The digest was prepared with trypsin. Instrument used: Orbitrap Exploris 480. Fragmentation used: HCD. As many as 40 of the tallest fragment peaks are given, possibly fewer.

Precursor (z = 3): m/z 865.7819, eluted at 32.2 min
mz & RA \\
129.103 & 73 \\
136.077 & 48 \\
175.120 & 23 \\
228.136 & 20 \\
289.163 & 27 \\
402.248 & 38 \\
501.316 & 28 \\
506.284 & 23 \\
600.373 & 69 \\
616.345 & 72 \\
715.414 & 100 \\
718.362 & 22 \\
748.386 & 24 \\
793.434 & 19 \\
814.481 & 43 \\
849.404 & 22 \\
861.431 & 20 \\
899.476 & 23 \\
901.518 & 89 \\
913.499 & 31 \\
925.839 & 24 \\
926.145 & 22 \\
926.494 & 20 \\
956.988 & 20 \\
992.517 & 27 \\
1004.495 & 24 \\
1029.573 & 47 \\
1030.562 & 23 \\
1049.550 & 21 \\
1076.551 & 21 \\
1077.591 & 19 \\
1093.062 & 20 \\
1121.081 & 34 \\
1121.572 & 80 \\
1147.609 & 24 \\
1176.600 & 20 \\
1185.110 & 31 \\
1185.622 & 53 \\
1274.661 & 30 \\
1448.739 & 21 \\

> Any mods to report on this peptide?
Modifications to report: none.

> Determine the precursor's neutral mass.
2594.324 Da [(m/z − 1.00728) × 3].

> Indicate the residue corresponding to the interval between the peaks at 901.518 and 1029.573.
They sit 128.055 apart, and that matches glutamine (Q) (residue mass 128.059).

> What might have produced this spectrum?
{"KISSLAPTDYASSGGMQSVVDVLNR": 0.99}

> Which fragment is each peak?
136.077 = immonium Y, 175.120 = y1, 228.136 = int(LN), 289.163 = y2, 402.248 = y3, 501.316 = y4, 506.284 = y9-H2O²⁺, 600.373 = b6, 616.345 = y5, 715.414 = y6, 718.362 = b15²⁺, 814.481 = y7, 901.518 = y8, 913.499 = b9, 1029.573 = y9, 1147.609 = b11, 1274.661 = y12, 1448.739 = y14

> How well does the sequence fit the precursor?
The error is +8.8 ppm, given a calculated m/z of 865.7743.

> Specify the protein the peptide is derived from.
Flagellar motor switch protein FliG (DEACI_0269, A0A8S0Y0A7), residues 183 to 207.

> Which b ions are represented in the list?
b6, b9, b11 and b15.

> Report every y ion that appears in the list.
y1, y2, y3, y4, y5, y6, y7, y8, y9, y12 and y14.